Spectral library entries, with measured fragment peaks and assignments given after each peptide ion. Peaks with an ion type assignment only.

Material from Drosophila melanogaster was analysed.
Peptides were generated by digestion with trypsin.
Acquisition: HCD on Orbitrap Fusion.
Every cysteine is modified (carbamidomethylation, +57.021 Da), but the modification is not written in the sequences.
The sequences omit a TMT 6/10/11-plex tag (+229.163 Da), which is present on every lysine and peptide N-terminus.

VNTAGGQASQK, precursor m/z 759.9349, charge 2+
<peaks>
(216.097,35) <int NT>
(230.170,1000) <tag ion>
(301.243,222) <a1>
(329.237,252) <b1>
(376.275,230) <y1>
(443.280,206) <b2>
(487.306,45) <y2-NH3>
(504.333,125) <y2>
(516.334,114) <a3>
(544.329,212) <b3>
(573.353,32) <y3-H2O>
(591.366,161) <y3>
(597.355,31) <b4-H2O>
(615.365,133) <b4>
(662.403,180) <y4>
(672.388,81) <b5>
(729.408,112) <b6>
(751.422,136) <parent-NH3 2+>
(790.462,41) <y5>
(829.473,68) <y6-H2O>
(847.482,107) <y6>
(857.467,160) <b7>
(887.476,40) <y7-NH3>
(904.505,282) <y7>
(928.506,137) <b8>
(975.539,169) <y8>
(1015.539,65) <b9>
(1076.588,93) <y9>
(1143.593,92) <b10>
(1173.600,30) <y10-NH3>
(1190.631,266) <y10>
</peaks>
Estimated confidence: 99%

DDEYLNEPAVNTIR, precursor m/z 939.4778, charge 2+
<peaks>
(112.087,32) <Imm-R-NH3>
(136.075,64) <Imm-Y>
(141.102,43) <int PA-CO>
(157.108,42) <y1-H2O>
(158.092,88) <y1-NH3>
(169.097,143) <int PA>
(175.119,601) <y1>
(187.144,72) <int TI-CO>
(198.087,33) <int NT-H2O>
(215.139,32) <int TI>
(216.097,105) <int NT>
(226.082,50) <int NE-H2O>
(228.134,37) <int LN>
(230.170,290) <tag ion>
(244.092,63) <int NE>
(268.165,88) <int PAV>
(271.176,114) <y2-NH3>
(288.203,124) <y2>
(297.155,38) <int VNT-H2O>
(315.166,37) <int VNT>
(345.196,317) <b1>
(357.176,34) <int LNE>
(372.224,34) <y3-NH3>
(382.208,81) <int PAVN>
(389.250,65) <y3>
(460.224,682) <b2>
(483.255,64) <int PAVNT>
(486.266,134) <y4-NH3>
(503.292,79) <y4>
(561.271,206) <a3>
(589.266,593) <b3>
(596.340,39) <int PAVNTI>
(602.360,53) <y5>
(673.399,39) <y6>
(724.335,247) <a4>
(734.315,30) <b4-H2O>
(752.329,698) <b4>
(752.437,35) <y7-H2O>
(753.424,173) <y7-NH3>
(770.450,1000) <y7>
(837.415,107) <a5>
(865.413,486) <b5>
(881.484,37) <y8-H2O>
(899.493,179) <y8>
(930.470,110) <parent-H2O 2+>
(930.961,171) <parent-NH3 2+>
(951.461,90) <a6>
(979.456,431) <b6>
(996.508,96) <y9-NH3>
(1013.536,284) <y9>
(1080.502,177) <a7>
(1091.474,41) <b7-NH3>
(1108.499,690) <b7>
(1126.621,242) <y10>
(1205.552,67) <b8>
(1259.564,40) <b9-NH3>
(1276.586,190) <b9>
(1289.683,322) <y11>
(1375.657,65) <b10>
(1400.717,72) <y12-H2O>
(1401.696,37) <y12-NH3>
(1418.725,354) <y12>
(1489.701,54) <b11>
(1516.721,36) <y13-NH3>
(1533.751,309) <y13>
</peaks>
Estimated confidence: 99%

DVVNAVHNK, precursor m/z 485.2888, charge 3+
<peaks>
(110.071,1000) <Imm-H>
(230.169,373) <tag ion>
(252.108,77) <int HN>
(305.680,41) <y3-NH3 2+>
(314.192,196) <y3 2+>
(345.197,151) <b1>
(363.726,17) <y4 2+>
(376.275,270) <y1>
(416.270,95) <a2>
(444.265,356) <b2>
(456.263,22) <y6 2+>
(473.292,62) <y2-NH3>
(479.613,19) <parent-NH3 3+>
(490.318,643) <y2>
(515.338,27) <a3>
(543.332,345) <b3>
(610.348,29) <y3-NH3>
(627.376,334) <y3>
(629.380,73) <a4>
(657.376,766) <b4>
(700.418,129) <a5>
(726.446,32) <y4>
(728.413,521) <b5>
(797.480,20) <y5>
(799.487,43) <a6>
(827.482,142) <b6>
</peaks>
Estimated confidence: 99%

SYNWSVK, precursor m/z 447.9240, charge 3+
<peaks>
(136.076,130) <Imm-Y>
(159.091,1000) <Imm-W>
(230.170,315) <tag ion>
(317.202,246) <b1>
(376.275,782) <y1>
(452.271,200) <a2>
(475.344,540) <y2>
(480.266,244) <b2>
(562.375,283) <y3>
(566.314,213) <a3>
(594.308,716) <b3>
(849.410,66) <b5-H2O>
</peaks>
Estimated confidence: 98%